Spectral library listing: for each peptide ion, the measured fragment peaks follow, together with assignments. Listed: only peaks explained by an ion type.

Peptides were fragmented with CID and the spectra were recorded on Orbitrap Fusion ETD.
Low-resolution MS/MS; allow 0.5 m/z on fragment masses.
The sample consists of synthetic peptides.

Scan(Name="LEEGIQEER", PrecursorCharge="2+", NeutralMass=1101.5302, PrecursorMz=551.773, peaks=[
    (215.05,517,"a2"),
    (243.14,832,"b2"),
    (372.23,546,"b3"),
    (433.25,746,"y3"),
    (542.23,3122,"b5"),
    (542.99,9999,"precursor-18^2"),
    (561.26,1139,"y4"),
    (731.37,1158,"y6"),
    (860.39,2341,"y7"),
    (861.37,488,"y7 isotope")
])
Probability correct: 0.99

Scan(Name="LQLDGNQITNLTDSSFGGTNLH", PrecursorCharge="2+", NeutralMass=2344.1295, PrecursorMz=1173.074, peaks=[
    (598.33,2384,"y6"),
    (745.36,2315,"y7"),
    (752.33,1194,"b7-17"),
    (769.36,1089,"b7"),
    (815.39,1745,"y8-17"),
    (832.38,2420,"y8"),
    (865.41,2074,"b8-17"),
    (882.40,1582,"b8"),
    (919.44,5922,"y9"),
    (920.51,1265,"y9 isotope"),
    (983.56,1352,"b9"),
    (1034.52,4868,"y10"),
    (1035.39,1520,"y10 isotope"),
    (1043.66,2276,"y20-18^2"),
    (1052.60,3149,"y20^2"),
    (1080.59,1210,"b10-17"),
    (1097.56,2279,"b10"),
    (1098.64,1575,"b10 isotope"),
    (1135.49,8031,"y11"),
    (1136.48,3195,"y11 isotope"),
    (1193.59,1412,"b11-17"),
    (1210.64,2224,"b11"),
    (1248.55,2680,"y12"),
    (1249.68,1105,"y12 isotope"),
    (1294.63,1083,"b12-17"),
    (1344.66,1121,"y13-18"),
    (1362.62,4902,"y13"),
    (1363.61,1280,"y13 isotope"),
    (1426.67,2561,"b13"),
    (1445.62,1609,"y14-18"),
    (1463.68,9999,"y14"),
    (1464.65,2356,"y14 isotope"),
    (1576.84,3203,"y15"),
    (1875.78,1772,"y18")
])
Probability correct: 0.99

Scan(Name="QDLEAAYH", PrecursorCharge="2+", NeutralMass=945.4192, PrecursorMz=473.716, peaks=[
    (319.12,592,"y2"),
    (340.13,667,"b3-17"),
    (352.20,245,"y6^2"),
    (357.19,139,"b3"),
    (390.19,945,"y3"),
    (391.25,148,"y3 isotope"),
    (461.24,1506,"y4"),
    (462.19,283,"y4 isotope"),
    (464.86,9999,"precursor-18^2"),
    (540.23,448,"b5-17"),
    (590.26,648,"y5"),
    (591.27,129,"y5 isotope"),
    (611.25,273,"b6-17"),
    (703.32,343,"y6")
])
Probability correct: 0.99

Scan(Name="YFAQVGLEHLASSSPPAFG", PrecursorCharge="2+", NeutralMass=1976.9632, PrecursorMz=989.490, peaks=[
    (391.14,829,"y4"),
    (488.23,9999,"y5"),
    (489.14,840,"y5 isotope"),
    (575.24,2773,"y6"),
    (662.26,674,"y7"),
    (749.38,2035,"y8"),
    (878.57,3139,"b17^2"),
    (890.34,622,"b8-18"),
    (952.16,5361,"b18^2"),
    (1070.52,716,"y11"),
    (1158.59,967,"b10"),
    (1199.59,927,"y12"),
    (1229.65,5351,"b11"),
    (1230.59,1539,"b11 isotope"),
    (1316.64,2162,"b12"),
    (1317.71,731,"b12 isotope"),
    (1369.64,2275,"y14"),
    (1370.66,542,"y14 isotope"),
    (1385.72,2264,"b13-18"),
    (1403.69,4787,"b13"),
    (1404.74,1427,"b13 isotope"),
    (1472.72,4006,"b14-18"),
    (1473.82,1209,"b14-18 isotope"),
    (1490.75,9398,"b14"),
    (1491.71,2495,"b14 isotope")
])
Probability correct: 0.99

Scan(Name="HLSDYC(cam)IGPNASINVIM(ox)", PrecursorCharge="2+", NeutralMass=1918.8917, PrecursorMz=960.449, peaks=[
    (492.29,1313,"y4"),
    (692.30,1346,"y6"),
    (776.28,2399,"b6"),
    (821.50,7998,"b15^2"),
    (871.43,1701,"b7-18"),
    (878.03,7652,"b16^2"),
    (889.41,9278,"b7"),
    (890.53,1661,"b7 isotope"),
    (946.43,4025,"b8"),
    (951.18,9999,"precursor-18^2"),
    (974.55,1405,"y9"),
    (1031.51,9151,"y10"),
    (1032.45,1359,"y10 isotope"),
    (1144.64,1845,"y11"),
    (1228.52,3904,"b11"),
    (1304.61,1351,"y12"),
    (1428.68,4267,"b13"),
    (1641.73,4152,"b15"),
    (1642.77,1384,"b15 isotope")
])
Probability correct: 0.90

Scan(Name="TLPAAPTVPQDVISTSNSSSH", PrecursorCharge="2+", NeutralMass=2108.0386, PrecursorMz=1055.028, peaks=[
    (436.28,388,"b5-18"),
    (454.22,466,"b5"),
    (618.23,299,"y6"),
    (719.31,336,"y7"),
    (733.37,703,"b8-18"),
    (751.43,975,"b8"),
    (752.57,570,"b8 isotope"),
    (806.29,625,"y8"),
    (807.36,356,"y8 isotope"),
    (828.63,1443,"y16^2"),
    (864.02,1019,"y17^2"),
    (919.48,276,"y9"),
    (948.17,9999,"y19^2"),
    (1046.26,1407,"precursor-18^2"),
    (1303.66,295,"b13"),
    (1358.61,4243,"y13"),
    (1359.65,3191,"y13 isotope"),
    (1457.70,329,"y14"),
    (1655.71,2529,"y16"),
    (1656.82,1793,"y16 isotope")
])
Probability correct: 0.99